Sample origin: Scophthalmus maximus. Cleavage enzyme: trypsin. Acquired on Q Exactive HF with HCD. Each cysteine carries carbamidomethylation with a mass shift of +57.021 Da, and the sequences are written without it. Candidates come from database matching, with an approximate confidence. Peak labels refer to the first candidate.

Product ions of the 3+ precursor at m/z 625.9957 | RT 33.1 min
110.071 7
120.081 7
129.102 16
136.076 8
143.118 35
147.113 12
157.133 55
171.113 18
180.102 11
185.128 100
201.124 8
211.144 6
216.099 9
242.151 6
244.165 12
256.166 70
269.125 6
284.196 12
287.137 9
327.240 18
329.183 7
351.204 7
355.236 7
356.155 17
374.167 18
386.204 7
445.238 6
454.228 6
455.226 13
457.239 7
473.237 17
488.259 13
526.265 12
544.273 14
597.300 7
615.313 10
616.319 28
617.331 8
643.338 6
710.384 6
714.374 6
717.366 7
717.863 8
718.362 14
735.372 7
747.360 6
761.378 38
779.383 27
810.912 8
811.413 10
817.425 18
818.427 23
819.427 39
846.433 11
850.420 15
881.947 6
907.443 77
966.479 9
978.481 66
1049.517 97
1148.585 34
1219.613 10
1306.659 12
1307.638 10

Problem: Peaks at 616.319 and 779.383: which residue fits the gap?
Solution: Gap of 163.064 observed, consistent with residue mass 163.063 for tyrosine (Y).

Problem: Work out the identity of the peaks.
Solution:
* 185.128 = b2
* 1049.517 = y11
* 907.443 = y9
* 256.166 = b3
* 978.481 = y10
* 157.133 = a2
* 761.378 = y17 2+
* 143.118 = int AV-CO
* 1148.585 = y12
* 616.319 = y6
* 779.383 = y7
* 327.240 = a4
* 171.113 = int AV
* 129.102 = y1-H2O
* 850.420 = y8
* 488.259 = y4
* 1306.659 = y14
* 147.113 = y1
* 846.433 = y19 2+
* 1219.613 = y13
* 811.413 = y18 2+ isotope
* 287.137 = int GASA
* 216.099 = int SGA
* 810.912 = y18 2+
* 136.076 = immonium Y
* 717.863 = y16 2+
* 120.081 = immonium F
* 351.204 = y3
* 355.236 = b4
* 329.183 = int AAVS
* 110.071 = immonium H
* 242.151 = int AAV
* 710.384 = b9-H2O
* 881.947 = y20 2+
* 454.228 = y9 2+

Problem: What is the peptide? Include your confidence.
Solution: LAAVSGASAVAAGAYGAHGFK
P(correct): 99%

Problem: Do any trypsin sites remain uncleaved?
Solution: No missed sites.